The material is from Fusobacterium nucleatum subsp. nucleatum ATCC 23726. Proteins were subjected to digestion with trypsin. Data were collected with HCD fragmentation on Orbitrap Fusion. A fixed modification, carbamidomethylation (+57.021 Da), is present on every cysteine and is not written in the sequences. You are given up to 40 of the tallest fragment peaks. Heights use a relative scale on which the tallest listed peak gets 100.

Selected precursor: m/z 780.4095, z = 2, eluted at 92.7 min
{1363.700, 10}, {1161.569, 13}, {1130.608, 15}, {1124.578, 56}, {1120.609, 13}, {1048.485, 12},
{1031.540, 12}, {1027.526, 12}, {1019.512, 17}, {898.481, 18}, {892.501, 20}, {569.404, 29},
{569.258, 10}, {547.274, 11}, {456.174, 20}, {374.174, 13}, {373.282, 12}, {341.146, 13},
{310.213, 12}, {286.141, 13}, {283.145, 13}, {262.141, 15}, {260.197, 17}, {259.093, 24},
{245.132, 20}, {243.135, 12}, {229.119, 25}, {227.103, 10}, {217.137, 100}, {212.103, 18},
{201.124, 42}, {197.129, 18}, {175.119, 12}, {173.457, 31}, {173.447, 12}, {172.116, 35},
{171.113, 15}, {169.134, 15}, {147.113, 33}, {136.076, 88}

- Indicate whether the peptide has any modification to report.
  The answer is no.

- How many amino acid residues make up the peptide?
  Its length is 13 residues.

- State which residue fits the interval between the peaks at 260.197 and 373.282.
  Observed 113.085, residue mass 113.084, matched to leucine or isoleucine (L/I).

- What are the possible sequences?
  {"VPNEDICYPVLLK": "confident, 99%"}

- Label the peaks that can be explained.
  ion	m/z
Y immonium	136.076
y1	147.113
a2	169.134
b2	197.129
y2	260.197
PVL internal	310.213
PNE internal	341.146
y3	373.282
PNED internal	456.174
PNEDI internal	569.258
y5	569.404
y7	892.501
y9	1120.609
y11	1363.700